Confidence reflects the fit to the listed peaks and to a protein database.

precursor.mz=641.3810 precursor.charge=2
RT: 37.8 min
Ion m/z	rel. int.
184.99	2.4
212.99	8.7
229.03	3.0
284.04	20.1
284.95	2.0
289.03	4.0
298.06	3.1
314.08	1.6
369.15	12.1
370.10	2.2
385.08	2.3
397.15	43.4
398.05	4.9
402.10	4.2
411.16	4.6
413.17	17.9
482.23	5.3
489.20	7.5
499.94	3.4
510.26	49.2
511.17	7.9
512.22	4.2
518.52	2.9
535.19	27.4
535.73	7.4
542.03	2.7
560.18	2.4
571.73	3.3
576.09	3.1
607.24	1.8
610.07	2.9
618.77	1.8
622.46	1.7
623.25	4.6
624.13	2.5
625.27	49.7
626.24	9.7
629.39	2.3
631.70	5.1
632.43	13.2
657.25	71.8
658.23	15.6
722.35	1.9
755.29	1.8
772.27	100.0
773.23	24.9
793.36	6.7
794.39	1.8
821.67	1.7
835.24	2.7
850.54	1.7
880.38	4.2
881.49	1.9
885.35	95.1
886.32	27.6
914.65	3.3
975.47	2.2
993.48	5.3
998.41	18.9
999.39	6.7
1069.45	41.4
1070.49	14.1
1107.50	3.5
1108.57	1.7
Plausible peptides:
#1 VIAILDPASLNR [0.99]
Modifications: none
Formula: C57H100N16O17
Matched intensity: 89%
Neutral mass: 1280.747 Da
Peptide ends: one end was not made by the enzyme
Order not fixed by the main ion series: V1-I2
Peak annotations: 289.03 y2, 402.10 y3, 489.20 y4, 560.18 y5, 657.25 y6, 772.27 y7, 885.35 y8, 998.41 y9, 1069.45 y10, 535.19 y10²⁺, 212.99 b2, 284.04 b3, 397.15 b4, 510.26 b5, 625.27 b6, 722.35 b7, 793.36 b8, 880.38 b9, 993.48 b10, 1107.50 b11, 385.08 y3-NH3, 755.29 y7-NH3, 607.24 b6-H2O, 975.47 b10-H2O, 184.99 a2, 369.15 a4, 482.23 a5, 632.43 parent-H2O²⁺, 398.05 b4 M+1, 511.17 b5 M+1, 626.24 b6 M+1, 658.23 y6 M+1, 773.23 y7 M+1, 794.39 b8 M+1, 881.49 b9 M+1, 886.32 y8 M+1, 999.39 y9 M+1, 1070.49 y10 M+1, 1108.57 b11 M+1

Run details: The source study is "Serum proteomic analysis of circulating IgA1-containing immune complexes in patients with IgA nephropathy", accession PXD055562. The sample: organism: Homo sapiens; material: blood serum; extract: polymeric IgA1 fraction. Protease used: trypsin. Source instrument: LTQ Orbitrap Velos. Fragment masses are of low resolution, good to about 0.5 m/z.